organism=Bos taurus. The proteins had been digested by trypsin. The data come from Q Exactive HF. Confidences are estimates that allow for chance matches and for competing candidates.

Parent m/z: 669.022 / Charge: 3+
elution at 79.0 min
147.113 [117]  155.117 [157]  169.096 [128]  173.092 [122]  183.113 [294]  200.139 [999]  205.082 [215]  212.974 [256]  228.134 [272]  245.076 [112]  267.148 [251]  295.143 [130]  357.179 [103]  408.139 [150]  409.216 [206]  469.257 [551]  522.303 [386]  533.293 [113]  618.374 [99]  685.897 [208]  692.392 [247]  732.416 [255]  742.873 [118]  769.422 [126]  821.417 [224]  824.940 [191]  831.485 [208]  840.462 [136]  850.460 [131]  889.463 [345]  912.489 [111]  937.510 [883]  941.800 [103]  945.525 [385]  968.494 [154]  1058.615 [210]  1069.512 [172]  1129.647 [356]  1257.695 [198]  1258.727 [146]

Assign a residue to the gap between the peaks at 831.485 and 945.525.
Observed difference: 114.040. Matching residue: asparagine (N). Residue mass: 114.043.

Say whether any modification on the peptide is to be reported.
Nope.

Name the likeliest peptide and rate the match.
NLEDYLQALNVNMALRK - near certain

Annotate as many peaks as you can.
147.113  y1
200.139  a2
228.134  b2
245.076  int(ED)
357.179  b3
408.139  int(EDY)
618.374  y5
685.897  y12^2+
732.416  y6
824.940  y14^2+
831.485  y7
889.463  y15^2+
945.525  y8
1058.615  y9
1129.647  y10
1257.695  y11

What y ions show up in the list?
y1, y5, y6, y7, y8, y9, y10, y11, y12, y14 and y15.

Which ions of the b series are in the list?
b2 and b3.